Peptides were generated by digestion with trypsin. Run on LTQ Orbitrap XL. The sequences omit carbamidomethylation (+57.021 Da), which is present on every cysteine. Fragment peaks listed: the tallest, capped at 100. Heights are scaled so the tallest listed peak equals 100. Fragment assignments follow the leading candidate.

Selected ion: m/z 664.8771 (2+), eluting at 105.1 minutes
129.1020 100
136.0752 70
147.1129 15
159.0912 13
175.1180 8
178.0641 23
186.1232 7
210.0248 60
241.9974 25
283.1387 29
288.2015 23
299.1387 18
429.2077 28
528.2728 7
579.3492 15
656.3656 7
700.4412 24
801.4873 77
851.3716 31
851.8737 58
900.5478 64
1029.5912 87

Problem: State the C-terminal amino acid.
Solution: Residue: arginine (R).

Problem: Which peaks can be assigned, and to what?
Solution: [(175.12, "y1"), (186.12, "int GK"), (283.14, "b3-NH3"), (288.20, "y2"), (429.21, "b4"), (528.27, "b5"), (579.35, "y10++"), (656.37, "prec-NH3++"), (700.44, "y6"), (801.49, "y7"), (900.55, "y8"), (1029.59, "y9")]

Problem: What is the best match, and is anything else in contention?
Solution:
- NGKEVTAVIELR | 0.99

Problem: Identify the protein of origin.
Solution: Polyphosphate kinase (ppk, Q88CG4), residues 429 to 440.

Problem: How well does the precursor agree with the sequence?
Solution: The m/z calculates to 664.8803, so the error is -4.8 ppm.

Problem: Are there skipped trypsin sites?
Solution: 1: after K3.